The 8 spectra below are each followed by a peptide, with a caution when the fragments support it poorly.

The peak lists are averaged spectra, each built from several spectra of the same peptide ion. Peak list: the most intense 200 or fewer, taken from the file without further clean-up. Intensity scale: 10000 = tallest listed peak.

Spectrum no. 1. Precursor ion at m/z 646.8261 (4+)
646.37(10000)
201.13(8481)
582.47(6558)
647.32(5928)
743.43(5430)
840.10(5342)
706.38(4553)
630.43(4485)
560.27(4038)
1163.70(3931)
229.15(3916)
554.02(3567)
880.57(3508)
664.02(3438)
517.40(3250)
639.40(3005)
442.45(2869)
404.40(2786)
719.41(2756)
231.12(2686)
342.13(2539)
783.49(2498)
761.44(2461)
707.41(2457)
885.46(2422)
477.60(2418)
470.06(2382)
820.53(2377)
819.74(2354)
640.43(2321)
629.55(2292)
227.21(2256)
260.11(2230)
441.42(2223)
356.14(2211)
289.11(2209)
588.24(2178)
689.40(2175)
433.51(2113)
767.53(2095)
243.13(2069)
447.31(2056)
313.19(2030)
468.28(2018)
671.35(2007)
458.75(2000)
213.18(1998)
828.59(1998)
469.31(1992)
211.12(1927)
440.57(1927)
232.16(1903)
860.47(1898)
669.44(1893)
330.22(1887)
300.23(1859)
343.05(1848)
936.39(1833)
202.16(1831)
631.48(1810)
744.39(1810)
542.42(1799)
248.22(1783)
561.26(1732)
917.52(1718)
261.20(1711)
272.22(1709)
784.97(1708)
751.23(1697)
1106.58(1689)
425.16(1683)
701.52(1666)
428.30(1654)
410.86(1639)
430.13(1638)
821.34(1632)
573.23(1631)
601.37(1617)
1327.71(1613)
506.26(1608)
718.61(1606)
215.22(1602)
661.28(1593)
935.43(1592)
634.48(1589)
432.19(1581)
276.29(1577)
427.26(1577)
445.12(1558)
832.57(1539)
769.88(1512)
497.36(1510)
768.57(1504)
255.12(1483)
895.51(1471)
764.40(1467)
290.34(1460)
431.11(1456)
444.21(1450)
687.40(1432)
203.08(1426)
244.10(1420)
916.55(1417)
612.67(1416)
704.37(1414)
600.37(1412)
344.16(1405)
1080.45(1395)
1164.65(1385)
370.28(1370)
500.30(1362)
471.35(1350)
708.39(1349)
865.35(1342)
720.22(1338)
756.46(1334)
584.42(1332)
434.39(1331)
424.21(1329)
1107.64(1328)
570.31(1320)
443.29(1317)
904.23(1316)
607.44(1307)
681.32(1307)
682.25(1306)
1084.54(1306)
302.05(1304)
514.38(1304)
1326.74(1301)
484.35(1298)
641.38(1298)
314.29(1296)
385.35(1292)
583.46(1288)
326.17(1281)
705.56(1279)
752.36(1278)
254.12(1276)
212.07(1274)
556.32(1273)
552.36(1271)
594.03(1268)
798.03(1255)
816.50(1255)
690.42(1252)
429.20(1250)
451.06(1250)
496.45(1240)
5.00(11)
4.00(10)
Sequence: DLAQC[+57.0215]VEISNQYGPEHLIIQTR
Confidence: very high
Lower-ranked matches: none
Backbone bonds with an ion: 16 of 21; Organism: Escherichia coli; Stretches of unproven order: D1-L2, E7-I8, N10-Q11, P14-E15, T21-R22
What each peak is: 201.13 a2, 582.47 y10 2+, 743.43 y6, 630.43 y5, 560.27 a5, 1163.70 y10, 229.15 b2, 554.02 y9 2+, 880.57 y7, 664.02 y11 2+, 517.40 y4, 404.40 y3, 588.24 b5, 828.59 y14 2+, 211.12 b2-H2O, 300.23 b3, 631.48 y5 isotope, 744.39 y6 isotope, 272.22 a3, 784.97 y13 2+, 1106.58 y9, 428.30 b4, 276.29 y2, 687.40 b6, 1164.65 y10 isotope, 500.30 y4-NH3, 1107.64 y9 isotope, 570.31 b5-H2O, 1326.74 y11

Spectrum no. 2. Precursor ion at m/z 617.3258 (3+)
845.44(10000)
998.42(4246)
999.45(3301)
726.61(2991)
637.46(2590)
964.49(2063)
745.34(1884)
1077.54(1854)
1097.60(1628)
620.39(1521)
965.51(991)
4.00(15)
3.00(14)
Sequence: APVIEMINHPQNPYVK
Confidence: low
Lower-ranked matches: none
What each peak is: 845.44 y7, 620.39 y5

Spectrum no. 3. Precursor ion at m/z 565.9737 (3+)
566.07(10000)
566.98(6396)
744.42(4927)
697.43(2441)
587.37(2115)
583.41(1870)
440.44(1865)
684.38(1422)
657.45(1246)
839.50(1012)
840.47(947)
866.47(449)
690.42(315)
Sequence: AAPPLQGFGISAPDQVK
Confidence: low
Lower-ranked matches: none
What each peak is: 744.42 y7, 657.45 y6, 839.50 b9

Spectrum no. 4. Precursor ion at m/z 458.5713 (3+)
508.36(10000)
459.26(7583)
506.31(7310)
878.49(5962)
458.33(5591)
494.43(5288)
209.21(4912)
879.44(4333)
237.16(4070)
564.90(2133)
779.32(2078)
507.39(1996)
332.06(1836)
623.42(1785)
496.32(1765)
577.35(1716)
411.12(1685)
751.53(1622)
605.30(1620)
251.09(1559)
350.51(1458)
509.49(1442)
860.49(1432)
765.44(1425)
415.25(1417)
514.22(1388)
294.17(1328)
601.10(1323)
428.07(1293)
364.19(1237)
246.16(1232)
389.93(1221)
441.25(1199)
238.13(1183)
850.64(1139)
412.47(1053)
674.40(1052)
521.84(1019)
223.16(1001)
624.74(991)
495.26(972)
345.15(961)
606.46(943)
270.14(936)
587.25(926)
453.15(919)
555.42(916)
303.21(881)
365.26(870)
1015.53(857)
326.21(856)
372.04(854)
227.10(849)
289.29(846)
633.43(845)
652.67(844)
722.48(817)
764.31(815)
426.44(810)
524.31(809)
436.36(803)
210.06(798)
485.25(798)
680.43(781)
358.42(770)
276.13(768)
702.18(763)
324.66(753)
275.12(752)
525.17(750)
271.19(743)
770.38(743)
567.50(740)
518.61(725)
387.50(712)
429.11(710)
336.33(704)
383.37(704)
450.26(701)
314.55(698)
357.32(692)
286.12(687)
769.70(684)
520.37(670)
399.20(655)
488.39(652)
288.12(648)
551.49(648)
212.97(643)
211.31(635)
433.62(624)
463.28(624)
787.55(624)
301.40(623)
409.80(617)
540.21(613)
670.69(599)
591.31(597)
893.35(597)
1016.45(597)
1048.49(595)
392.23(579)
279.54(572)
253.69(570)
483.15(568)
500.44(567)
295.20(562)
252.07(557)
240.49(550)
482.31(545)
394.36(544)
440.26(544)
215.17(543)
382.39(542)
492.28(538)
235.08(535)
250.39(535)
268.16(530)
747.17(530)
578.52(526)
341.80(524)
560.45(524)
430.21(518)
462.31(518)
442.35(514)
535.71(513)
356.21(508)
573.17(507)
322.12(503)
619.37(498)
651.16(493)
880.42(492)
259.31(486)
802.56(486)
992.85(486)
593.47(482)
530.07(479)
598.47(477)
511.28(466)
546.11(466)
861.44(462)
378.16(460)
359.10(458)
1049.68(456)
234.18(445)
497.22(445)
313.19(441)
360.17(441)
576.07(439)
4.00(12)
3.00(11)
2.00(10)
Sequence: HVGPDVC[+57.0215]LHLVGA
Confidence: very high
Lower-ranked matches: none
Backbone bonds with an ion: 9 of 12; Organism: Escherichia coli; Stretches of unproven order: H1-V2, V11-A13
What each peak is: 508.36 b9 2+, 506.31 b5, 878.49 b8, 209.21 a2, 879.44 b8 isotope, 237.16 b2, 564.90 b10 2+, 507.39 b5 isotope, 496.32 y5, 605.30 b6, 860.49 b8-H2O, 765.44 b7, 294.17 b3, 246.16 y3, 303.21 b6 2+, 1015.53 b9, 1016.45 b9 isotope, 492.28 y9 2+, 861.44 b8-H2O isotope, 497.22 y5 isotope

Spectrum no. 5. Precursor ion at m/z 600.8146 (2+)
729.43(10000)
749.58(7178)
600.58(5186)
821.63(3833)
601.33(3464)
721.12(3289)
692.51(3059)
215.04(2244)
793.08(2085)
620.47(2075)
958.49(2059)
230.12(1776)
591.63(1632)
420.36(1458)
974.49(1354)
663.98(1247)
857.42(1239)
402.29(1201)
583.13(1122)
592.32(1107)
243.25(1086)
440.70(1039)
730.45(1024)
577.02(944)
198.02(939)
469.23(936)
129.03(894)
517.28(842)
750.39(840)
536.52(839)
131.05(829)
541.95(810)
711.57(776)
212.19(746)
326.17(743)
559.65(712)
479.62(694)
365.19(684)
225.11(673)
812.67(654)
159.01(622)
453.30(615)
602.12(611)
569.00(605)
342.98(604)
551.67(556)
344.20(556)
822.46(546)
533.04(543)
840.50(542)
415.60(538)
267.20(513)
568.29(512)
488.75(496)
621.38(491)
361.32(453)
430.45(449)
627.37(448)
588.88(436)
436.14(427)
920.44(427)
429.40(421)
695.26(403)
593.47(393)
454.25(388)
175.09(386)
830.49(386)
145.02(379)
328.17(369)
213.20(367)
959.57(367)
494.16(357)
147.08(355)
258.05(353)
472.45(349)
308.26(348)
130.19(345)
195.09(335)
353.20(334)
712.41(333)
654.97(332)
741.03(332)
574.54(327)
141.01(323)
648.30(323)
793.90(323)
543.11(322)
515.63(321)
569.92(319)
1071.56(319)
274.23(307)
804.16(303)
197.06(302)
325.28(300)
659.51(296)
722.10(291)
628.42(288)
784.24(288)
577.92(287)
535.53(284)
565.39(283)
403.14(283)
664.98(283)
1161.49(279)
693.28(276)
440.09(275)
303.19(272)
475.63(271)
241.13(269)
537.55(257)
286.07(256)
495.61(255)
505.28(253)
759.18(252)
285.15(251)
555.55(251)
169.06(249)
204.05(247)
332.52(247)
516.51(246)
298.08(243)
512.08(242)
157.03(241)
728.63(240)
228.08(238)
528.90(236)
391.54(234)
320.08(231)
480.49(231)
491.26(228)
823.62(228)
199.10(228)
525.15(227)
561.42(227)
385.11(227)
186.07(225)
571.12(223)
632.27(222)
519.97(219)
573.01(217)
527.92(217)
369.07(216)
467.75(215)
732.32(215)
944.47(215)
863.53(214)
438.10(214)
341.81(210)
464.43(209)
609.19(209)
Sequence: ELTQPDDVRK
Confidence: very high
Lower-ranked matches: none
Backbone bonds with an ion: 8 of 9; Organism: Escherichia coli; Stretches of unproven order: P5-D6
What each peak is: 729.43 y6, 215.04 a2, 958.49 y8, 591.63 parent-H2O 2+, 420.36 y7-H2O 2+, 857.42 y7, 402.29 y3, 243.25 b2, 730.45 y6 isotope, 129.03 y1-H2O, 517.28 y4, 536.52 y9 2+, 326.17 b3-H2O, 225.11 b2-H2O, 959.57 y8 isotope, 147.08 y1, 1071.56 y9, 403.14 y3 isotope, 303.19 y2

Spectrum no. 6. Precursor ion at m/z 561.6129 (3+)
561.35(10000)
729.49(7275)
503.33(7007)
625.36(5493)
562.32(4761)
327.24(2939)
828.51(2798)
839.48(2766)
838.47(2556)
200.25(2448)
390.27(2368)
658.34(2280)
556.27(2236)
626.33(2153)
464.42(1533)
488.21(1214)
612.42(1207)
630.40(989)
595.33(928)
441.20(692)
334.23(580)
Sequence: NLVNDMSNAVTFMVK
Confidence: high
Lower-ranked matches: none
Backbone bonds with an ion: 4 of 14; Organism: Escherichia coli; Stretches of unproven order: N1-V3, M6-V10, T11-K15
What each peak is: 625.36 y5, 327.24 b3, 200.25 a2, 556.27 b5, 626.33 y5 isotope, 441.20 b4

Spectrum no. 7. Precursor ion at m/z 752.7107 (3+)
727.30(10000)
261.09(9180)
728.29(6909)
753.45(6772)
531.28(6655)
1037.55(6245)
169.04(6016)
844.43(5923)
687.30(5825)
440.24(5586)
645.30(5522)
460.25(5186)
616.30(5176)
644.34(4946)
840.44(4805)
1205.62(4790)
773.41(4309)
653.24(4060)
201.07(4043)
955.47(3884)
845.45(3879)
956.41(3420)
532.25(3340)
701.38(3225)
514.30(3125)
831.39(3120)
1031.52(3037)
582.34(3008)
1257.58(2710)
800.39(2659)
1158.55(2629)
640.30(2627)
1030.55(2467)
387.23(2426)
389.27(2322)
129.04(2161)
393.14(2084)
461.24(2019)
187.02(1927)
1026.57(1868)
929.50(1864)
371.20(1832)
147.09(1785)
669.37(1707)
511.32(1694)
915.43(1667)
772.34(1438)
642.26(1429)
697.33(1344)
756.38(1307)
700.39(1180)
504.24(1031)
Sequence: AMSELLGEAPVQDAAEIAAQNK
Confidence: very high
Lower-ranked matches: none
Backbone bonds with an ion: 14 of 21; Organism: Escherichia coli; Stretches of unproven order: A1-L6, G7-E8, A9-P10
What each peak is: 261.09 y2, 531.28 y5, 844.43 y8, 645.30 b6, 460.25 y4, 644.34 y6, 773.41 y7, 845.45 y8 isotope, 514.30 y5-NH3 or b5-H2O, 831.39 b8, 1257.58 y12, 1158.55 y11, 1030.55 y10, 387.23 y7 2+, 389.27 y3, 129.04 y1-H2O, 461.24 y4 isotope, 371.20 y3-H2O, 147.09 y1, 915.43 y9, 756.38 y7-NH3, 504.24 a5

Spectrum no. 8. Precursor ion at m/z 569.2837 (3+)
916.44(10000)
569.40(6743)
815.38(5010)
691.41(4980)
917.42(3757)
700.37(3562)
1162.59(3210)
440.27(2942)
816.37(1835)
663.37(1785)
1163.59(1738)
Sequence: Q[-17.0265]HVPVFVTDEMVGHK
Confidence: high
Lower-ranked matches: none
Backbone bonds with an ion: 6 of 14; Organism: Escherichia coli; Stretches of unproven order: Q1-V5, E10-M11, V12-K15
What each peak is: 916.44 y8, 815.38 y7, 691.41 b6, 917.42 y8 isotope, 700.37 y6, 1162.59 y10, 440.27 y4, 816.37 y7 isotope, 663.37 a6, 1163.59 y10 isotope

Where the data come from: Sampled organism(s): Escherichia coli. The technique used to fragment the peptides was HCD. Fragments were measured at unit resolution, so match them within 0.5 m/z.